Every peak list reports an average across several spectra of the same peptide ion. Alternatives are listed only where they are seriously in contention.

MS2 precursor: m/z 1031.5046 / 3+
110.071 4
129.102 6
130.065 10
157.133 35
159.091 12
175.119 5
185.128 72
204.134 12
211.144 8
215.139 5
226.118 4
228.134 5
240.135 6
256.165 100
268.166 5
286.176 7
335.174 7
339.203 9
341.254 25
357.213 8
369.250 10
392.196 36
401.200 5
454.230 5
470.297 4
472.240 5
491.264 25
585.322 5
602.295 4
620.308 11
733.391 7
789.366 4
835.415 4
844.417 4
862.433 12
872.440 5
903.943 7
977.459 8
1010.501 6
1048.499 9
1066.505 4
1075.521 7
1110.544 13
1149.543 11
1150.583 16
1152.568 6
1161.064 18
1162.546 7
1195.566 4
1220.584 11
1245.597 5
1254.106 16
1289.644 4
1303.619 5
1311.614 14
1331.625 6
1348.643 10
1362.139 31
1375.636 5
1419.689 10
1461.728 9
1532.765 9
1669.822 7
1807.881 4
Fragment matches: b3 at 256.165 | b2 at 185.128 | y4 at 392.196 | a2 at 157.133 | a4 at 341.254 | y5 at 491.264 | y8 at 862.433 | y2 at 204.134 | immonium W at 159.091 | y11 at 1149.543 | y6 at 620.308 | y12 at 1220.584 | b4 at 369.250 | y13 at 1348.643 | y10 at 1048.499 | y15 at 1532.765 | y14 at 1461.728 | int(AAIT) at 357.213 | y9 at 977.459 | y7 at 733.391 | y16 at 1669.822 | int(AIT) at 286.176 | y20^2 at 1075.521 | y3 at 335.174 | y17^2 at 903.943 | y1-H2O at 129.102 | y13-NH3 at 1331.625 | int(IT) at 215.139 | b6 at 585.322 | int(AITD) at 401.200 | int(AIT-H2O) at 268.166 | y23-H2O^2 at 1245.597 | y16^2 at 835.415 | b5 at 470.297 | y20-H2O^2 at 1066.505 | y8-H2O at 844.417 | y6-H2O at 602.295 | immonium H at 110.071
Interpretation: LAAITDWTAEN(+0.98)VHHAIQATADELEVGMGK
Conf.: almost certain, 99%
Mods: deamidation on N11
Formula: C134H210N36O46S
Theoretical neutral mass: 3091.4921 Da
From protein: Glutamate--tRNA ligase (gltX, P04805)
Location: 395-423

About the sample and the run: Organism of origin: Escherichia coli. Fragmentation mode: HCD.